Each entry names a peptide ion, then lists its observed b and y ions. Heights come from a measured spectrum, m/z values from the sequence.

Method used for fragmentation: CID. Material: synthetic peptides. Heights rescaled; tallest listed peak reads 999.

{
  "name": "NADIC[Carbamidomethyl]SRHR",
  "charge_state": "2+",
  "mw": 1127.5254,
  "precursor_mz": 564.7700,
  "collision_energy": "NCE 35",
  "msms": [[175.119,114,"y1"],[186.087,34,"b2"],[301.114,34,"b3"],[312.178,91,"y2"],[358.174,23,"y5++"],[414.716,999,"y6++"],[468.279,23,"y3"],[472.230,68,"y7++"],[477.714,34,"b8++"],[507.749,68,"y8++"],[555.311,431,"y4"],[715.342,23,"y5"],[817.362,102,"b7"],[954.421,261,"b8"]]
}

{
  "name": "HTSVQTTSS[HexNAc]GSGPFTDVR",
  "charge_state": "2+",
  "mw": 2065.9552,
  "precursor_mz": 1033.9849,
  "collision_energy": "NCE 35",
  "msms": [[326.146,10,"b3"],[389.214,210,"y3"],[425.214,140,"b4"],[468.233,10,"y9++"],[490.262,150,"y4"],[553.273,180,"b5"],[566.759,30,"b9++"],[613.288,20,"y10++"],[637.330,60,"y5"],[638.786,20,"b11++"],[654.321,230,"b6"],[715.823,30,"b13++"],[734.383,350,"y6"],[755.368,200,"b7"],[757.852,70,"y13++"],[789.358,30,"b14++"],[791.405,749,"y7"],[839.881,40,"b15++"],[842.400,210,"b8"],[878.437,280,"y8"],[914.932,999,"y16++"],[935.458,819,"y9"],[946.929,30,"b17++"],[965.455,40,"y17++"],[1132.512,200,"b9"],[1189.533,70,"b10"],[1225.570,140,"y10"],[1276.565,210,"b11"],[1312.602,519,"y11"],[1333.587,60,"b12"],[1413.649,220,"y12"],[1430.639,30,"b13"],[1514.697,220,"y13"],[1577.708,50,"b14"],[1642.755,180,"y14"],[1678.755,130,"b15"],[1741.824,70,"y15"],[1793.782,839,"b16"],[1828.856,300,"y16"],[1892.851,70,"b17"],[1929.904,30,"y17"]]
}

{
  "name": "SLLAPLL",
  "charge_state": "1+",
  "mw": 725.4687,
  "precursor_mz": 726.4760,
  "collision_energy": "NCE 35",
  "msms": [[245.186,20,"y2"],[314.207,30,"b3"],[342.239,999,"y3"],[385.245,70,"b4"],[413.276,150,"y4"],[482.297,40,"b5"],[526.360,90,"y5"],[595.381,310,"b6"]]
}

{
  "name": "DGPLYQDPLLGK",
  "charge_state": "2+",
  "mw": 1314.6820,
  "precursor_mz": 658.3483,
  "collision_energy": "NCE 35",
  "msms": [[204.134,150,"y2"],[270.108,120,"b3"],[317.218,90,"y3"],[383.193,150,"b4"],[527.355,350,"y5"],[546.256,569,"b5"],[572.324,729,"y10++"],[600.835,120,"y11++"],[642.382,430,"y6"],[674.314,150,"b6"],[770.441,999,"y7"],[789.341,200,"b7"],[933.504,769,"y8"],[999.478,100,"b9"],[1046.588,60,"y9"],[1112.562,470,"b10"],[1169.584,30,"b11"]]
}

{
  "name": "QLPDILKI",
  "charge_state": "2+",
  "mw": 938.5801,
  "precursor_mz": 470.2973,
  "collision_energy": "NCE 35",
  "msms": [[242.150,280,"b2"],[243.686,30,"y4++"],[260.197,320,"y2"],[339.203,190,"b3"],[349.726,999,"y6++"],[373.281,330,"y3"],[404.750,350,"b7++"],[406.268,40,"y7++"],[454.230,60,"b4"],[486.365,80,"y4"],[567.314,40,"b5"],[601.392,30,"y5"],[680.398,100,"b6"],[698.445,659,"y6"],[808.493,90,"b7"]]
}

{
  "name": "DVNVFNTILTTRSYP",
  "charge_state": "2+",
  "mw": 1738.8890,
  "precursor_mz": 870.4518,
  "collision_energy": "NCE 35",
  "msms": [[329.146,30,"b3"],[428.214,40,"b4"],[522.267,40,"y4"],[575.282,20,"b5"],[623.315,60,"y5"],[687.872,50,"b12++"],[689.325,20,"b6"],[706.383,20,"y12++"],[724.362,100,"y6"],[731.388,60,"b13++"],[763.404,110,"y13++"],[790.373,100,"b7"],[812.938,999,"y14++"],[837.446,180,"y7"],[903.457,50,"b8"],[950.531,30,"y8"],[1016.541,60,"b9"],[1051.578,60,"y9"],[1117.589,30,"b10"],[1165.621,40,"y10"],[1218.636,20,"b11"],[1312.690,60,"y11"],[1374.738,40,"b12"],[1461.770,30,"b13"],[1624.869,70,"y14"]]
}

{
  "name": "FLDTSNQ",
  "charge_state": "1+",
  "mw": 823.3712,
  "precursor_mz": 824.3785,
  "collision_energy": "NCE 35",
  "msms": [[261.119,100,"y2"],[348.151,70,"y3"],[376.187,100,"b3"],[449.199,300,"y4"],[477.234,230,"b4"],[564.226,999,"y5"],[677.310,40,"y6"],[678.309,649,"b6"]]
}

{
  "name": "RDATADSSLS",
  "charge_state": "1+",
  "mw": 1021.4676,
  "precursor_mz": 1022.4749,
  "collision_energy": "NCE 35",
  "msms": [[515.257,50,"b5"],[630.284,999,"b6"],[717.316,30,"b7"],[804.348,30,"b8"],[917.432,200,"b9"]]
}

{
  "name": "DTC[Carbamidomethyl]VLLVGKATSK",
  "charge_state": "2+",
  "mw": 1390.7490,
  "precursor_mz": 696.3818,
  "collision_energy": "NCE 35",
  "msms": [[217.082,30,"b2"],[234.145,50,"y2"],[335.193,90,"y3"],[345.711,20,"y7++"],[377.113,160,"b3"],[406.230,170,"y4"],[458.795,70,"y9++"],[476.181,210,"b4"],[508.329,30,"y10++"],[534.325,130,"y5"],[579.813,40,"b11++"],[588.344,270,"y11++"],[589.265,350,"b5"],[591.346,999,"y6"],[623.329,30,"b12++"],[638.868,480,"y12++"],[690.414,250,"y7"],[702.349,120,"b6"],[801.417,180,"b7"],[803.499,839,"y8"],[858.439,50,"b8"],[916.583,879,"y9"],[986.534,20,"b9"],[1015.651,210,"y10"],[1057.571,70,"b10"],[1158.619,70,"b11"],[1175.682,50,"y11"],[1245.651,30,"b12"]]
}

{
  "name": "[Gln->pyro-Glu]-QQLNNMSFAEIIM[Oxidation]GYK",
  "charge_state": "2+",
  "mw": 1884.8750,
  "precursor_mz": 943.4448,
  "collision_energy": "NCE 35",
  "msms": [[310.176,10,"y2"],[353.182,70,"b3"],[367.198,120,"y3"],[467.225,100,"b4"],[470.744,10,"y8++"],[514.233,290,"y4"],[544.278,150,"y9++"],[581.268,180,"b5"],[587.794,40,"y10++"],[627.317,310,"y5"],[653.315,40,"y11++"],[710.336,50,"y12++"],[712.308,999,"b6"],[740.401,410,"y6"],[767.357,110,"y13++"],[799.340,150,"b7"],[823.899,150,"y14++"],[869.444,380,"y7"],[887.929,170,"y15++"],[946.409,20,"b8"],[1017.446,190,"b9"],[1087.549,280,"y9"],[1146.488,110,"b10"],[1174.581,729,"y10"],[1259.573,250,"b11"],[1305.622,120,"y11"],[1372.657,200,"b12"],[1419.665,100,"y12"],[1519.692,100,"b13"],[1533.708,10,"y13"],[1576.713,20,"b14"],[1739.777,160,"b15"]]
}